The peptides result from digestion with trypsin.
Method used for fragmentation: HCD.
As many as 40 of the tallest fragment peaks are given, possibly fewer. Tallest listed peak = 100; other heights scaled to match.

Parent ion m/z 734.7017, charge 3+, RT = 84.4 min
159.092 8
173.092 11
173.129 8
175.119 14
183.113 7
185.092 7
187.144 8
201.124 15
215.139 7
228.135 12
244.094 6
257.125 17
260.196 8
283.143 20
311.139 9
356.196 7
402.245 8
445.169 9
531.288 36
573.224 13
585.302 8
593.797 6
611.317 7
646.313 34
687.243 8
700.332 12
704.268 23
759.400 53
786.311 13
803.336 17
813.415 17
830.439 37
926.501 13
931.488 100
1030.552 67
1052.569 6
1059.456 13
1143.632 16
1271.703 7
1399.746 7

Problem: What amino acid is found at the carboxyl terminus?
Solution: It is arginine (R).

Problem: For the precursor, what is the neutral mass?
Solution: Take the m/z, subtract 1.00728, multiply what remains by 3, and you get 2201.083 Da.

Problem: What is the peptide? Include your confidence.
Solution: NSNEQMVQQIVTALDENIR
Probability: 99%

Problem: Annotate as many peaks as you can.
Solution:
m/z 931.488: y8
m/z 1030.552: y9
m/z 759.400: y6
m/z 830.439: y7
m/z 531.288: y4
m/z 646.313: y5
m/z 704.268: b6
m/z 257.125: internal QQ
m/z 803.336: b7
m/z 813.415: y7-NH3
m/z 1143.632: y10
m/z 201.124: internal VT
m/z 175.119: y1
m/z 786.311: b7-NH3
m/z 1059.456: b9
m/z 573.224: b5
m/z 228.135: internal VQ
m/z 173.092: internal TA
m/z 445.169: b4
m/z 402.245: y3
m/z 687.243: b6-NH3
m/z 173.129: internal VT-CO
m/z 1399.746: y12
m/z 183.113: internal VT-H2O
m/z 356.196: internal VQQ
m/z 1271.703: y11
m/z 244.094: internal NE

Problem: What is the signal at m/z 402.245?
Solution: m/z 402.245 is identified as y3, representing the last 3 residues (NIR), charge 1+.

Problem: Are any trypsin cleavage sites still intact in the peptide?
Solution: It has none.

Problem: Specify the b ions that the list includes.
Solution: b4, b5, b6, b7 and b9.

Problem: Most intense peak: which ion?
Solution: m/z 931.488 represents y8, namely the last 8 residues (TALDENIR), charge 1+.